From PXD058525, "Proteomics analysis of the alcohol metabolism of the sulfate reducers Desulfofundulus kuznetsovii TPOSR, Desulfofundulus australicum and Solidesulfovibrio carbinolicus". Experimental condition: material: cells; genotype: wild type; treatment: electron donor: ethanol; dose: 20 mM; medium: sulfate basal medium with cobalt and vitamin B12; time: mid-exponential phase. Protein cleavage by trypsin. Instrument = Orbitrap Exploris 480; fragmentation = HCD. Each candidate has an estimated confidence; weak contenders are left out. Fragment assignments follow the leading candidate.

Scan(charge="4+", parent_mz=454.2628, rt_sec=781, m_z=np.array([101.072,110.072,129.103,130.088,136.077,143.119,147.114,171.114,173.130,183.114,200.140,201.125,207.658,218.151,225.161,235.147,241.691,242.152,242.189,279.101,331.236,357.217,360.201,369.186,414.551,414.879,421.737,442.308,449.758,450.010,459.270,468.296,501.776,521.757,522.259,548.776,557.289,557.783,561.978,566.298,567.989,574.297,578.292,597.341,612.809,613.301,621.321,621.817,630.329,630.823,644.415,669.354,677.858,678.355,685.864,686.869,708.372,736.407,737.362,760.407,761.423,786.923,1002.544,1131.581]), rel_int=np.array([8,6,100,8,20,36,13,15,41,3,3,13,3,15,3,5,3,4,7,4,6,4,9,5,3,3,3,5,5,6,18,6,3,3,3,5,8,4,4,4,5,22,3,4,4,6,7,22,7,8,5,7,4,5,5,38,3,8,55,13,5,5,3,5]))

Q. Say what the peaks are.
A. 101.072 -> immonium Q, 110.072 -> immonium H, 129.103 -> y1-H2O, 130.088 -> y1-NH3, 136.077 -> immonium Y, 147.114 -> y1, 200.140 -> y2-H2O, 201.125 -> y2-NH3, 218.151 -> y2, 225.161 -> b2-NH3, 242.189 -> b2, 331.236 -> y3, 442.308 -> b4, 449.758 -> prec-H2O 4+, 450.010 -> prec-NH3 4+, 468.296 -> y4, 501.776 -> y8 2+, 557.289 -> y9-H2O 2+, 557.783 -> y9-NH3 2+, 566.298 -> y9 2+, 597.341 -> y5, 621.321 -> y10-H2O 2+, 621.817 -> y10-NH3 2+, 630.329 -> y10 2+, 677.858 -> y11-H2O 2+, 678.355 -> y11-NH3 2+, 686.869 -> y11 2+, 736.407 -> y12 2+, 760.407 -> y6, 786.923 -> y13 2+, 1002.544 -> y8, 1131.581 -> y9

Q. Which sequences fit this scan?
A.
1) LKTVLQENKYEHIAK [confident]
Probable second peptide in the scan: AVYDVANR, 2+, precursor 454.24. Ions: 171.114 -> b2, 360.201 -> y3, 459.270 -> y4, 574.297 -> y5, 737.362 -> y6